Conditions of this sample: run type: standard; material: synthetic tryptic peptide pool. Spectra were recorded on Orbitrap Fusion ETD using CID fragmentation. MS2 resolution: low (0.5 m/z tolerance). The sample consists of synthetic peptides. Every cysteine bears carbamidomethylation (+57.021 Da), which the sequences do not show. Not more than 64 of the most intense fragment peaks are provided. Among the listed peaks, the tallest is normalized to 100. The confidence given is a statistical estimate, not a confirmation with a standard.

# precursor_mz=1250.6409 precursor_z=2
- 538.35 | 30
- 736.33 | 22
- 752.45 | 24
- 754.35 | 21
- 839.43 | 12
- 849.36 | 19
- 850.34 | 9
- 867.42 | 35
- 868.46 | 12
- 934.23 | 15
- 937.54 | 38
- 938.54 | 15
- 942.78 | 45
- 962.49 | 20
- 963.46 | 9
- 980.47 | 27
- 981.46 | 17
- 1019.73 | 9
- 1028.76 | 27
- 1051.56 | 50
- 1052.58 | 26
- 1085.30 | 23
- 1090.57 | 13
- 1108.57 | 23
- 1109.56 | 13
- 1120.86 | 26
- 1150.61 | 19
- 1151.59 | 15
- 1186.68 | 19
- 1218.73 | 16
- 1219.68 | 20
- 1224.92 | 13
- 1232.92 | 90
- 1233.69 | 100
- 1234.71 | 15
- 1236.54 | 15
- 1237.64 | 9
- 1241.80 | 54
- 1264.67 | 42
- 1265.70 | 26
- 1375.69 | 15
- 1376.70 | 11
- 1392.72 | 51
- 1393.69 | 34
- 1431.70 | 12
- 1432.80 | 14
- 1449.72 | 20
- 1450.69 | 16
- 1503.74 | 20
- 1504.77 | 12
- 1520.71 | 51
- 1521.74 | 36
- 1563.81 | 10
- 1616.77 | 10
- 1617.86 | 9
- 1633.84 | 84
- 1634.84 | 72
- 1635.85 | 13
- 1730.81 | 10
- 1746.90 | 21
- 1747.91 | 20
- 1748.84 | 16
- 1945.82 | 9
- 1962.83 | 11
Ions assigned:
* 538.35 = y4
* 752.45 = y6
* 937.54 = y8
* 1051.56 = y9
* 1150.61 = y10
* 1264.67 = y11
* 1392.72 = y12
* 1520.71 = y13
* 1633.84 = y14
* 1746.90 = y15
* 942.78 = y16(2+)
* 1028.76 = y18(2+)
* 1085.30 = y19(2+)
* 1120.86 = y20(2+)
* 754.35 = b7
* 867.42 = b8
* 980.47 = b9
* 1108.57 = b10
* 1236.54 = b11
* 1449.72 = b13
* 1563.81 = b14
* 1375.69 = y12-NH3
* 1503.74 = y13-NH3
* 1019.73 = y18-H2O(2+)
* 736.33 = b7-H2O
* 849.36 = b8-H2O
* 962.49 = b9-H2O
* 1090.57 = b10-H2O
* 1219.68 = b11-NH3
* 1431.70 = b13-H2O
* 1730.81 = b16-H2O
* 839.43 = a8
* 1241.80 = prec-H2O(2+)
* 850.34 = b8-H2O+i
* 868.46 = b8+i
* 938.54 = y8+i
* 963.46 = b9-H2O+i
* 981.46 = b9+i
* 1052.58 = y9+i
* 1109.56 = b10+i
* 1151.59 = y10+i
* 1237.64 = b11+i
* 1265.70 = y11+i
* 1376.70 = y12-NH3+i
* 1393.69 = y12+i
* 1450.69 = b13+i
* 1504.77 = y13-NH3+i
* 1521.74 = y13+i
* 1634.84 = y14+i
* 1747.91 = y15+i
Call: EMAIGDHILQQNVNGQTISLYR, probability 99%
Calculated monoisotopic mass: 2499.2540 Da; Precursor mass error: +5.3 ppm; Explained intensity: 78%; Measured neutral mass: 2499.267 Da; Order taken from the database: E1-M2, G5-D6, G15-Q16, T17-I18, S19-R22